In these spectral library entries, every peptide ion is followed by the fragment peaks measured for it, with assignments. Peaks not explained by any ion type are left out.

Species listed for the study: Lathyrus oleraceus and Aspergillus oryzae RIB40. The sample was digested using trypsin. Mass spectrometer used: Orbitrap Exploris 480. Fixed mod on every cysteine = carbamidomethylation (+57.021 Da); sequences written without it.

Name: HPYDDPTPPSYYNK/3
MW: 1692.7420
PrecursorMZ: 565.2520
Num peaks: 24
129.103 261 y_1-H2O
130.087 106 y_1-NH3
136.076 208 immonium Y
147.113 100 y_1
185.093 80 int. PS
235.119 443 b_2
251.102 57 int. SY
261.157 75 y_2
363.148 93 b_6++
380.174 125 b_3-H2O
386.188 191 y_6++
424.220 77 y_3
434.714 999 y_7++
445.209 63 int. PPSY
513.215 89 b_4
587.280 66 y_4
610.230 411 b_5-H2O
628.237 727 b_5
674.322 117 y_5
725.296 141 b_6
771.370 800 y_6
808.329 248 b_7-H2O
826.339 239 b_7
868.424 853 y_7
Match confidence: 99%

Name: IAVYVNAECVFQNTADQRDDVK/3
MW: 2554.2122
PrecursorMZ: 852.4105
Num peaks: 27
136.076 323 immonium Y
147.112 118 y_1
157.134 317 a_2
185.128 999 b_2
186.088 94 int. NA
235.145 308 int. VY-CO
246.182 305 y_2
263.139 327 int. VY
284.196 433 b_3
334.177 110 int. AVY
447.259 159 b_4
760.399 277 y_6
848.395 120 y_14++
912.914 208 y_15++
948.441 146 y_16++
948.941 264 y_16++ iso1
1005.450 570 y_17++
1047.491 93 y_9
1054.997 296 y_18++
1136.518 351 y_19++
1137.016 563 y_19++ iso1
1161.542 111 y_10
1186.065 193 y_20++
1221.571 102 y_21++
1222.081 174 y_21++ iso1
1289.633 142 y_11
1436.685 205 y_12
Match confidence: 99%

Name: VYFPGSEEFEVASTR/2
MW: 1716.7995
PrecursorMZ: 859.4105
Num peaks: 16
120.081 222 immonium F
136.076 97 immonium Y
155.083 91 int. PG
235.144 320 a_2
263.139 374 b_2
533.305 91 y_5
645.809 89 y_12-H2O++
654.807 999 y_12++
728.346 474 y_13++
809.401 111 y_7
938.475 105 y_8
1067.510 135 y_9
1154.548 114 y_10
1211.550 205 y_11
1308.599 768 y_12
1455.690 97 y_13
Match confidence: 99%